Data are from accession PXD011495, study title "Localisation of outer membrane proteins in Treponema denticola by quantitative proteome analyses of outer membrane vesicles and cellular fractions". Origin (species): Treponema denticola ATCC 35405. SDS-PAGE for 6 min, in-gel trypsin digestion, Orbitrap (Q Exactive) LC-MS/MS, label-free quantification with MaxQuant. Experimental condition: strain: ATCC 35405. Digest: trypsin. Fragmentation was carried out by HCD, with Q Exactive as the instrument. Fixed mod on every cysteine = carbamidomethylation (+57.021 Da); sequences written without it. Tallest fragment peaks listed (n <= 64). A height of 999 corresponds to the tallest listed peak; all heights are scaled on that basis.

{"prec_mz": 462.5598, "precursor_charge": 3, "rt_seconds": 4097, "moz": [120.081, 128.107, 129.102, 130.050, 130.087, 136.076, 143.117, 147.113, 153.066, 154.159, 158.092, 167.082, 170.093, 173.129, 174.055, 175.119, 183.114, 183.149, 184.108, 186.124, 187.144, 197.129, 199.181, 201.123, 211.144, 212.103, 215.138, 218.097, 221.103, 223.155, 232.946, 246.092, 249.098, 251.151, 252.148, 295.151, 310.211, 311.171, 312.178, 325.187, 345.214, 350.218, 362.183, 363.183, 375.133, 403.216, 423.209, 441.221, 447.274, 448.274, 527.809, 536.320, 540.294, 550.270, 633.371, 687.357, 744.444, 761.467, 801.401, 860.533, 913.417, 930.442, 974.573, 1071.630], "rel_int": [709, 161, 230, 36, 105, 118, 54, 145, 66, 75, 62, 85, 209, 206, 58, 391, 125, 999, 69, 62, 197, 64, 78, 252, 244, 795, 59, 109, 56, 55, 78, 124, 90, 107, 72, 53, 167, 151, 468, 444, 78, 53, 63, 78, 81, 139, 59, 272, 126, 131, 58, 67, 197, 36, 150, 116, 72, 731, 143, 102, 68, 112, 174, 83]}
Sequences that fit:
1. (+26)-AINMENFVEHR, 85%
Mods: an acetaldehyde adduct on the N-terminus
Intensity explained: 43%
Bond coverage: 9 of 10
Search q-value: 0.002
Protein's organism: Treponema denticola
Measured neutral mass: 1384.658 Da
Peak assignments: [(120.081, "Imm-F"), (158.092, "y1-NH3"), (175.119, "y1"), (183.149, "a2"), (211.144, "b2"), (218.097, "int(NM-CO)"), (246.092, "int(NM)"), (295.151, "y2-NH3"), (312.178, "y2"), (325.187, "b3"), (375.133, "int(NME)"), (423.209, "y3-H2O"), (441.221, "y3"), (540.294, "y4"), (687.357, "y5"), (801.401, "y6"), (913.417, "y7-NH3"), (930.442, "y7")]